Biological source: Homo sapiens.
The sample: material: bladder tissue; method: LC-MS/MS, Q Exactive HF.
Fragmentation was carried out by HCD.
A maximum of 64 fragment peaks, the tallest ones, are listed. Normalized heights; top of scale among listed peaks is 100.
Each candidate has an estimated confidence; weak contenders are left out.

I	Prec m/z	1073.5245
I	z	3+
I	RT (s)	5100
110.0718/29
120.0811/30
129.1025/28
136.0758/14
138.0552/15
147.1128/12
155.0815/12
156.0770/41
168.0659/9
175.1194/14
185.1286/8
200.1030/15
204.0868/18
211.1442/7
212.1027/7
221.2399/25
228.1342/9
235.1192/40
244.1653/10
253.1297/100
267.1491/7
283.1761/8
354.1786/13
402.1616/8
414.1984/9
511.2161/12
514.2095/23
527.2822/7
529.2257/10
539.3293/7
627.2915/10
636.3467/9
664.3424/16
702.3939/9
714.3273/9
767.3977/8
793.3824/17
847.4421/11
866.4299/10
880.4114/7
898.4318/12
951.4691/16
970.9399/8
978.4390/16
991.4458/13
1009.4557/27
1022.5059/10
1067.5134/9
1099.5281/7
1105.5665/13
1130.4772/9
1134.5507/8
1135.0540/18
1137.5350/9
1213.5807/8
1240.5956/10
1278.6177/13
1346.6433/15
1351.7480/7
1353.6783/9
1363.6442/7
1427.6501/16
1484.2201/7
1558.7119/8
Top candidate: GAALDVHESEPFSFAQGPLKDAPNLIC(+57.02)TPH
Conf.: 99%
Formula: C143H216N38O45S
Monoisotopic mass: 3217.5502 Da
Mass error: +0.4 ppm
Matched intensity: 59%
Backbone bonds with an ion: 15 of 29
Organism: Homo sapiens
Stretches of unproven order: G1-A3, L4-V6, P11-A15, Q16-K20, P23-L25
Assigned peaks: 253.13 (y2) | 156.08 (y1) | 235.12 (y2-H2O) | 120.08 (immonium F) | 110.07 (immonium H) | 1009.46 (b10) | 514.21 (y4) | 1135.05 (b22 2+ isotope) | 793.38 (b8) | 664.34 (b7) | 951.47 (y8) | 200.10 (b3) | 1346.64 (y24 2+) | 354.18 (y3) | 1105.57 (y20 2+) | 991.45 (b10-H2O) | 155.08 (internal GP) | 627.29 (y5) | 1022.51 (y9) | 636.35 (a7) | 1137.54 (y10) | 1067.51 (prec-H2O 3+) | 228.13 (internal NL) | 1558.71 (b15) | 1213.58 (y22 2+) | 185.13 (internal AL) | 1134.55 (b22 2+) | 880.41 (b9) | 212.10 (internal PN) | 211.14 (internal PL) | 527.28 (b6)